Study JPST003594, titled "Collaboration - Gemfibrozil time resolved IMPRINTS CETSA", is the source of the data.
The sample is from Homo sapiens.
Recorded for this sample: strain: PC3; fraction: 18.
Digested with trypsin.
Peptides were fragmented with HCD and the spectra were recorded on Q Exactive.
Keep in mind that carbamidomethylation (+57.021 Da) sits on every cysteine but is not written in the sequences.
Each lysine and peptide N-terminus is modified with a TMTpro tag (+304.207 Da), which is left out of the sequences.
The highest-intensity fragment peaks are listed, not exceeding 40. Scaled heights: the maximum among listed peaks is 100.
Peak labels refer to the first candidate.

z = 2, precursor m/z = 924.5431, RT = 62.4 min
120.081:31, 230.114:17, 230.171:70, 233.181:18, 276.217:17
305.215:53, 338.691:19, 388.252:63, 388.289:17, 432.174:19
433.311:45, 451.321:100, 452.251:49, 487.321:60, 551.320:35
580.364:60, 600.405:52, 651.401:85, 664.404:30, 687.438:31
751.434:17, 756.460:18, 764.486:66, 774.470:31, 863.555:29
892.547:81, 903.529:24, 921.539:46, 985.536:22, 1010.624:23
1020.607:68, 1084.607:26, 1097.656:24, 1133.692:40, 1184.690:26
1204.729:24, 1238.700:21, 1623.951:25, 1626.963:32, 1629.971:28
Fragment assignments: 451.321 [y(1)], 580.364 [y(2)], 651.401 [y(3)], 764.486 [y(4)], 863.555 [y(5)], 1010.624 [y(6)], 1097.656 [y(7)], 1184.690 [y(8)], 452.251 [b(1)], 551.320 [b(2)], 664.404 [b(3)], 751.434 [b(4)], 985.536 [b(6)], 1084.607 [b(7)], 433.311 [y(1)-H2O], 487.321 [b(2)-CH4SO], 600.405 [b(3)-CH4SO], 687.438 [b(4)-CH4SO], 774.470 [b(5)-CH4SO], 921.539 [b(6)-CH4SO], 1020.607 [b(7)-CH4SO], 1133.692 [b(8)-CH4SO], 1204.729 [b(9)-CH4SO], 892.547 [precursor-CH4SO++], 120.081 [immonium F], 305.215 [cleaved tag]
Peptide: M[Oxidation]VLSSFVLAEK
Estimated confidence: 99%
Alternatives: none found
Molecular formula: C72[13C]14H144N14[15N]4O23S
Error: -0.4 ppm
Intensity explained: 75%
Source protein: Fatty acid synthase (FASN, P49327)
Residues: 2104-2114
Protein's organism: Homo sapiens
Measured neutral mass: 1847.072 Da
Order not fixed by the main ion series: none